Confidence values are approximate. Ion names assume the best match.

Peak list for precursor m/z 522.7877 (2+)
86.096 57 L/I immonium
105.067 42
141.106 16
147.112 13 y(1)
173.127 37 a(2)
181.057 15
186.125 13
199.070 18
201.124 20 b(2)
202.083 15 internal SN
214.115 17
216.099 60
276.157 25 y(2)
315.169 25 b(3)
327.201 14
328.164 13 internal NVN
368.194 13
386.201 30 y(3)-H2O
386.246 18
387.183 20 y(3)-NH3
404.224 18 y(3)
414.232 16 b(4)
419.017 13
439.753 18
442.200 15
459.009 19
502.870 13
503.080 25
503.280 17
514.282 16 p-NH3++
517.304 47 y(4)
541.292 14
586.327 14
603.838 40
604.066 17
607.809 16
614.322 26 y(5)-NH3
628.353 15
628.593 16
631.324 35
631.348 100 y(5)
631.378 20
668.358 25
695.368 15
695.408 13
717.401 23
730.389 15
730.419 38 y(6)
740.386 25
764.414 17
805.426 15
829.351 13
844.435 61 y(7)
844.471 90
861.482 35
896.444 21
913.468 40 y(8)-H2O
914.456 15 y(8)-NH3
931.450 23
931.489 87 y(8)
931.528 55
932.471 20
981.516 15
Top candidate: LSNVNLQEK, probability 99%
Formula: C44H77N13O16
Mass error: -0.3 ppm
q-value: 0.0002
Observed mass: 1043.561 Da
Stretches of unproven order: none

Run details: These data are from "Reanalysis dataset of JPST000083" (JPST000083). The sample was prepared from Homo sapiens. The sample: strain: 414C2 induced pluripotent stem cell line; material: cells. Digestion was done with trypsin. The measurements were made on TripleTOF 5600.